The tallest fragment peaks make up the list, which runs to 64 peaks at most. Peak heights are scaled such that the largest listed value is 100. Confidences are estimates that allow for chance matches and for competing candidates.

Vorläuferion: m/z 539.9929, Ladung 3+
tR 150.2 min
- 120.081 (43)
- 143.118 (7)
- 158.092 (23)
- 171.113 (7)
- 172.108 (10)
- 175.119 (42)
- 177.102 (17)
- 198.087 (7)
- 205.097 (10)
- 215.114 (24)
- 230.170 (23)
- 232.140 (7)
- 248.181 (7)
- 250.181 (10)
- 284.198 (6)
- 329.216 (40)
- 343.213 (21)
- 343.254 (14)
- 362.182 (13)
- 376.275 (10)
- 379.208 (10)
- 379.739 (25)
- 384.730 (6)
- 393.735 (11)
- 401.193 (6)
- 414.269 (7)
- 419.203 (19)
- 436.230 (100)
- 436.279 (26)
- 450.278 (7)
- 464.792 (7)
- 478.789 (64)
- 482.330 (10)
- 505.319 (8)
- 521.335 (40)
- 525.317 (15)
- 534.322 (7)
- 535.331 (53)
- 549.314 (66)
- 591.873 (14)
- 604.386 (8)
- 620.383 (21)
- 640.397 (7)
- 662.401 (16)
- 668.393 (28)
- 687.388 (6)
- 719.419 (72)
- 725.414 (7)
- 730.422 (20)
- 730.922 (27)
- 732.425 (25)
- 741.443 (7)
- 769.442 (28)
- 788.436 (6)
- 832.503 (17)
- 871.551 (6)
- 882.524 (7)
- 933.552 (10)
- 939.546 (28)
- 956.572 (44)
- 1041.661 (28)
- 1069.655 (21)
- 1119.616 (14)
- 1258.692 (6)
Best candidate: [TMT6plex]-IRGETLGLIGFGR
Est. probability: 99%
Formula: C70[13C]4H125N20[15N]O19
Precursor error: +0.2 ppm
Intensity explained: 75%
Bonds covered: 11 of 12
Protein match: C-terminal-binding protein 2 (CTBP2, P56545)
Residues the ladder does not order: G3-E4
Ions assigned:
120.081	immonium F
143.118	int. LG-CO
158.092	y(1)-NH3
171.113	int. LG
175.119	y(1)
177.102	int. GF-CO
205.097	int. GF
215.114	y(2)-NH3
230.170	intact tag
232.140	y(2)
250.181	b(2)++
284.198	int. LGL
343.213	b(4)++
343.254	b(1)
362.182	y(3)-NH3
379.208	y(3)
384.730	b(5)-H2O++
393.735	b(5)++
419.203	y(4)-NH3
436.230	y(4)
450.278	b(6)++
478.789	b(7)++
482.330	b(2)-NH3
534.322	precursor-NH3+++
535.331	b(8)++
549.314	y(5)
591.873	b(9)++
620.383	b(10)++
662.401	y(6)
668.393	b(4)-NH3
719.419	y(7)
769.442	b(5)-NH3
832.503	y(8)
882.524	b(6)-NH3
933.552	y(9)
939.546	b(7)-NH3
956.572	b(7)
1041.661	a(8)
1069.655	b(8)
1119.616	y(11)
1258.692	y(12)-NH3

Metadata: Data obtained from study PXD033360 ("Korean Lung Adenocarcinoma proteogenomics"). Derived from Homo sapiens. Recorded for this sample: material: lung tissue; clinical group: never-smoker lung adenocarcinoma without EGFR or ALK alteration; extract: tryptic peptides, high-pH reversed-phase fraction, global proteome; fraction: 22. Protein digestion was performed with trypsin. Fragmentation by HCD; spectra measured on Q Exactive.